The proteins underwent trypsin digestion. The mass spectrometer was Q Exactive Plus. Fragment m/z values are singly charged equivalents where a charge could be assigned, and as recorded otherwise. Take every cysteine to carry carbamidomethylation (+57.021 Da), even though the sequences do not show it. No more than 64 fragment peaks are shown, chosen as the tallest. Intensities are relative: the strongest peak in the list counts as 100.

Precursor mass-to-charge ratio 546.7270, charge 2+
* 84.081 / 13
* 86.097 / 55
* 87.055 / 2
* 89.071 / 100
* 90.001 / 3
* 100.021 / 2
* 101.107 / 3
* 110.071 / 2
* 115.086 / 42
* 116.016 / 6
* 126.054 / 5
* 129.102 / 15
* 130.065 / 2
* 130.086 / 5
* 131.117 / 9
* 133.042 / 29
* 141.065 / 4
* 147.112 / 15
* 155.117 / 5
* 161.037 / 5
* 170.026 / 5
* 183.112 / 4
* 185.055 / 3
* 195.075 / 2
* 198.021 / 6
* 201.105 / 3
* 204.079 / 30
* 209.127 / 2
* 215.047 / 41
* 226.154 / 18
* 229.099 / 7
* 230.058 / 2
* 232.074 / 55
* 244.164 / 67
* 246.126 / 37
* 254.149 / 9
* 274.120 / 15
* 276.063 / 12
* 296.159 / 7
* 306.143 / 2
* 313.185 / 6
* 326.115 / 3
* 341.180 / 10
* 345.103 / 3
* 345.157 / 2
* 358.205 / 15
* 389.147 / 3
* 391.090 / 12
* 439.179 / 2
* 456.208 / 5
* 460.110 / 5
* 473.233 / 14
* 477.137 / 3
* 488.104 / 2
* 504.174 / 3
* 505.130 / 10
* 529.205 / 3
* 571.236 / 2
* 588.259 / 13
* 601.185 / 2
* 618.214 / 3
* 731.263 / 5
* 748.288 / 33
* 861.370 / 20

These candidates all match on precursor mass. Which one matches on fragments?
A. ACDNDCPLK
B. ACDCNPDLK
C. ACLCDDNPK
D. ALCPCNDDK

The answer is ACLCDDNPK, option C. Matched b and y ions by option: 3 for A, 3 for B, 9 for C and 3 for D.

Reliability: 99%
Peak assignments: 84.081 = Imm-K-NH3, 86.097 = Imm-L/I, 87.055 = Imm-N, 101.107 = Imm-K, 129.102 = y(1)-H2O, 130.086 = y(1)-NH3, 133.042 = Imm-C(cam), 147.112 = y(1), 204.079 = a(2), 226.154 = y(2)-H2O, 232.074 = b(2), 244.164 = y(2), 246.126 = int CL-CO, 274.120 = int CL, 276.063 = int CD, 341.180 = y(3)-NH3, 345.103 = int DDN, 345.157 = b(3), 358.205 = y(3), 389.147 = int LCD, 391.090 = int CDD, 456.208 = y(4)-NH3, 473.233 = y(4), 504.174 = int LCDD, 505.130 = int CDDN, 571.236 = y(5)-NH3, 588.259 = y(5), 731.263 = y(6)-NH3, 748.288 = y(6), 861.370 = y(7)